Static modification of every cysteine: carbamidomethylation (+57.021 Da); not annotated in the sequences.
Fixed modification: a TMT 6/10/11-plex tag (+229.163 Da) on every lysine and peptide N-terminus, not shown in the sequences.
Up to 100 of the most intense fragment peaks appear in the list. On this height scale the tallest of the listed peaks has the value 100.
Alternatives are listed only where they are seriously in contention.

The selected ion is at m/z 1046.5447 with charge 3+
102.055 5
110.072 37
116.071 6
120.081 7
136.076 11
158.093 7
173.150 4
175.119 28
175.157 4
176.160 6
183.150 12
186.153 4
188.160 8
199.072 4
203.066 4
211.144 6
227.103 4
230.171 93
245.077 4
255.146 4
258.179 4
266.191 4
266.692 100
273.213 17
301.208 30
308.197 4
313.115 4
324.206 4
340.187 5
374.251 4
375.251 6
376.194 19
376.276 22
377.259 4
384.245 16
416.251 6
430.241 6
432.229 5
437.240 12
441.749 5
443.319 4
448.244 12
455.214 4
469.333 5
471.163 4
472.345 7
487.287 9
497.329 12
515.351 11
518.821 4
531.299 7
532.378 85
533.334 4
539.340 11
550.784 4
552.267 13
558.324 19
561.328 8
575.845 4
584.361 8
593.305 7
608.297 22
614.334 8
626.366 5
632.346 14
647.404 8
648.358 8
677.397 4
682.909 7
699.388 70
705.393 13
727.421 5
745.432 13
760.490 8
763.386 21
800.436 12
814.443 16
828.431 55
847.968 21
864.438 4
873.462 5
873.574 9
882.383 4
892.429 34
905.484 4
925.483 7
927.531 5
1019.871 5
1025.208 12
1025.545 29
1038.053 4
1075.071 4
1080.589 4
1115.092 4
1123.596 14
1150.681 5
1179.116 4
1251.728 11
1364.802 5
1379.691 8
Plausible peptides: {"MLSW(+15.99)EPPLEDGGSEITNYIIDKR": 0.80, "M(+15.99)LSWEPPLEDGGSEITNYIIDKR": 0.20}
Positional isomers that this scan does not fully resolve.
From protein: Titin (Ttn, A2ASS6); Measured neutral mass: 3136.612 Da
Marked peaks (top candidate):
175.119,y1 +R
532.378,y2 +K
266.692,y2++
647.404,y3 +D
324.206,y3++
760.490,y4 +I
873.574,y5 +I
518.821,y6++ +Y
1150.681,y7 +N
575.845,y7++
1251.728,y8 +T
626.366,y8++
1364.802,y9 +I
682.909,y9++
847.968,y13++
905.484,y14++ +D
1075.071,y17++ +PLE
1123.596,y18++ +P
561.328,b3 +MLS
158.093,y1-NH3
515.351,y2-NH3
258.179,y2-NH3++
1115.092,y18-NH3++
1179.116,y19-H2O++
533.334,a3
308.197,int. PPL
340.187,int. PLE
437.240,int. EPPL
455.214,int. PLED
552.267,int. PPLED
102.055,Imm-E
136.076,Imm-Y
230.171,cleaved tag

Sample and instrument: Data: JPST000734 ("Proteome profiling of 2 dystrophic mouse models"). Source species: Mus musculus. Sample details: strain: C57BL/6 background; material: tibialis anterior muscle; health: mixed: healthy and Duchenne muscular dystrophy models; time: 16 weeks of age; multiplexed genotypes: wild type, mdx, mdx52 (3 mice each); fraction: IEF fraction 31. Proteolytic enzyme: trypsin. Run on Q Exactive, fragmented with HCD.